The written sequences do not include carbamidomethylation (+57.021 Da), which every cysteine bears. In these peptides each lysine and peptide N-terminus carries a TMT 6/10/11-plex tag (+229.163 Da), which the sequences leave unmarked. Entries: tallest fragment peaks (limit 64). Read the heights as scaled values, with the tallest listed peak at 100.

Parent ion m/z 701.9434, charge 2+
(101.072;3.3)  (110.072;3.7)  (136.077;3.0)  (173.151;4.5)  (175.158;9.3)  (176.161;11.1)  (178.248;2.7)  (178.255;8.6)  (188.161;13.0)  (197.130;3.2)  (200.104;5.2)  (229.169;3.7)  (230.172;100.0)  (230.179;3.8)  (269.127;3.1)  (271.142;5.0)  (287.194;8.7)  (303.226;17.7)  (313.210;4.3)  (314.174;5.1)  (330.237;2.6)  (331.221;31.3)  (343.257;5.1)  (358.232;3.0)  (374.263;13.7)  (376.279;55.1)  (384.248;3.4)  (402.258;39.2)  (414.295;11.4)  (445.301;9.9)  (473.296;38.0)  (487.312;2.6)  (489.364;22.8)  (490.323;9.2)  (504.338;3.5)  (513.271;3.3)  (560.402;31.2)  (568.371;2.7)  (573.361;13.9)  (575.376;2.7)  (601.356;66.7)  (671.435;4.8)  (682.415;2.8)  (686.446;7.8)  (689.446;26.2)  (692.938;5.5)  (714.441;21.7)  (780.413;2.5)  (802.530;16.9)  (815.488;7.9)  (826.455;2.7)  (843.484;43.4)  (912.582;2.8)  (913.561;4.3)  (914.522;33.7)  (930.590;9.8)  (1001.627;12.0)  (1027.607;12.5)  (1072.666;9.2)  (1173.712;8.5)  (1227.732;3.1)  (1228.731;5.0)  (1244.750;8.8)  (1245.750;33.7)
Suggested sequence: TAAQIEAIK (99%)
Calculated mass: 1401.8597 Da
Mass error: +8.9 ppm
Explained intensity: 78%
Cleavages seen: 8 of 8
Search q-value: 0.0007
Measured neutral mass: 1401.872 Da
Cleavage: one end was not made by the enzyme
Residues the ladder does not order: none
Annotated peaks:
mz,ion
101.07,Q immonium
200.10,int AQ
230.17,whole tag
271.14,int AAQ
303.23,a1
314.17,int IEA
331.22,b1
374.26,a2
376.28,y1
384.25,b2-H2O
402.26,b2
445.30,a3
473.30,b3
489.36,y2
560.40,y3
573.36,a4
601.36,b4
671.44,y4-H2O
686.45,a5
689.45,y4
692.94,p-H2O(2+)
714.44,b5
802.53,y5
815.49,a6
826.46,b6-NH3
843.48,b6
912.58,y6-H2O
913.56,y6-NH3
914.52,b7
930.59,y6
1001.63,y7
1027.61,b8
1072.67,y8

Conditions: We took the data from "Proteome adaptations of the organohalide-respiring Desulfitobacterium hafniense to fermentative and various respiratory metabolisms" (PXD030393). The sample was taken from Desulfitobacterium hafniense DCB-2. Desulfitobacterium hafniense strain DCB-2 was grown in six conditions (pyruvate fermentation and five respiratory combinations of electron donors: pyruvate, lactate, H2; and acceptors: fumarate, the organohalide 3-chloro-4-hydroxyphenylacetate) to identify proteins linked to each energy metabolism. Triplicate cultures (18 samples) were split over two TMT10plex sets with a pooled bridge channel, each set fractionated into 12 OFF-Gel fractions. The sample: strain: DCB-2; material: cells; extract: OFF-Gel peptide fraction; fraction: 07. For digestion, trypsin was used. Fragmentation was carried out by HCD, with Orbitrap Fusion Lumos as the instrument.